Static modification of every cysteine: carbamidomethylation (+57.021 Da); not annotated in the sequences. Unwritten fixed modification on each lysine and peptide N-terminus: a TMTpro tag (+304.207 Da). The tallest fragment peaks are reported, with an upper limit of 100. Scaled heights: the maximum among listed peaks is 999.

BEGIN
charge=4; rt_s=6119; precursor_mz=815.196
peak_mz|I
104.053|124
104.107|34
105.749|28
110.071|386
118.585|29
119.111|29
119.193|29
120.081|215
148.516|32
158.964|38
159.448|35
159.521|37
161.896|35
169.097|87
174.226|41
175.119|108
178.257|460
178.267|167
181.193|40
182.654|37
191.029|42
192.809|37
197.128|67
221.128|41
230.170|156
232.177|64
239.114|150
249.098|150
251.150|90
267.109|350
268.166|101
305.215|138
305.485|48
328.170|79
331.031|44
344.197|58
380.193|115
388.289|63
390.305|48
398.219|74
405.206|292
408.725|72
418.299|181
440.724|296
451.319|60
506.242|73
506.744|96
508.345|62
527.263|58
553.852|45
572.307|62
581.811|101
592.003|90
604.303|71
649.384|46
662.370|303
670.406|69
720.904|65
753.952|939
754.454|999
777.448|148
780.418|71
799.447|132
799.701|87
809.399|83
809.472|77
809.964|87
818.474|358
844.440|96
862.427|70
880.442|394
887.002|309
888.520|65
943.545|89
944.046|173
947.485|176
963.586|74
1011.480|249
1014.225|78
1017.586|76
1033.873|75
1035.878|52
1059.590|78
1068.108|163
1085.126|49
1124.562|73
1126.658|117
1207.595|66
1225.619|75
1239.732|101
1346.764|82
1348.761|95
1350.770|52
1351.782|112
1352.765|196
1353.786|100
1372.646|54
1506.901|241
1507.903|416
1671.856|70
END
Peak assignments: 175.119 y1 +R; 963.586 y5; 1126.658 y6 +Y; 1239.732 y7 +L; 1506.901 y10 +PAV; 753.952 y10²⁺; 818.474 y11²⁺ +E; 887.002 y12²⁺ +H; 943.545 y13²⁺ +L; 947.485 y21³⁺; 418.299 b1 +I; 662.370 b3 +ED; 809.399 b4 +M[+15.9949]; 880.442 b5 +A; 1011.480 b6 +M; 1124.562 b7 +L; 1225.619 b8 +T; 809.472 y11-H2O²⁺; 809.964 y11-NH3²⁺; 862.427 b5-H2O; 1207.595 b8-H2O; 390.305 a1; 268.166 PAV internal; 380.193 LHE internal; 398.219 FLH internal; 527.263 FLHE internal; 104.053 M immonium; 110.071 H immonium; 120.081 F immonium; 305.215 whole tag; 754.454 y10²⁺+i; 944.046 y13²⁺+i; 1507.903 y10+i
Leading candidate: IEDM[+15.9949]AMLTFLHEPAVLYNLKER - 99%
Modified residues: oxidation on M4
Molecular formula: C135[13C]14H239N31[15N]4O41S2
Explained intensity: 54%
Bond coverage: 15 of 21
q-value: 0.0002
Observed mass: 3256.755 Da

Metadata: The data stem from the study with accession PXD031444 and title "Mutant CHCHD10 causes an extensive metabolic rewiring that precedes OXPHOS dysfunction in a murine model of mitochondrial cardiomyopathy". The sample is from Mus musculus. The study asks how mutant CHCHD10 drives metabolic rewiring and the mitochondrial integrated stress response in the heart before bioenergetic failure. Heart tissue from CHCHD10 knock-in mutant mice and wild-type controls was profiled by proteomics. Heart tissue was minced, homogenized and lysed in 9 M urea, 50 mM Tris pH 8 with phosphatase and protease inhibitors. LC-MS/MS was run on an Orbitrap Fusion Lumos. Conditions of this sample: material: heart. Protein cleavage by trypsin. Setup: Orbitrap Fusion Lumos, HCD.